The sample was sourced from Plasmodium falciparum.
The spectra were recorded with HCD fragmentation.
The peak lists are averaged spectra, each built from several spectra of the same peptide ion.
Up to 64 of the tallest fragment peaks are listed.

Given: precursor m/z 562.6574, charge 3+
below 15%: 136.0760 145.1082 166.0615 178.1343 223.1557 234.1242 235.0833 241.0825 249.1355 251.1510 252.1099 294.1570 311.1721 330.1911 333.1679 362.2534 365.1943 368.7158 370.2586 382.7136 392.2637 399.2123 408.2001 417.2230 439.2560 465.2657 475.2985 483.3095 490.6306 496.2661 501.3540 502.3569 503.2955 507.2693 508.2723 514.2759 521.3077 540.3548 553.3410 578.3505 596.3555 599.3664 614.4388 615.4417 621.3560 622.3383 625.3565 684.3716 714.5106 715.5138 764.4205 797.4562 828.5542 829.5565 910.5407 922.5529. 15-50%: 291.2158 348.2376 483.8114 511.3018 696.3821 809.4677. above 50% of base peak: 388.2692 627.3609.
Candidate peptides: {"[+144.1021]-GQSPLHILGQYGK[+144.1021]": 0.99}
Mods: an iTRAQ 4-plex tag on the N-terminus and an iTRAQ 4-plex tag on K13 | Elemental formula: C71[13C]6H124N20[15N]2O20 | Share of listed intensity explained: 41% | Residues whose order the peaks leave open: G1-Q2, G9-Q10
Annotation:
136.0760,imm. Y
145.1082,intact tag
291.2158,y1
330.1911,b2
348.2376,y2
382.7136,b6 2+
399.2123,b3-H2O
417.2230,b3
439.2560,b7 2+
496.2661,b4-H2O
511.3018,y3
514.2759,b4
599.3664,a5
621.3560,y4-H2O
622.3383,y4-NH3
627.3609,b5
696.3821,y5
764.4205,b6
809.4677,y6
922.5529,y7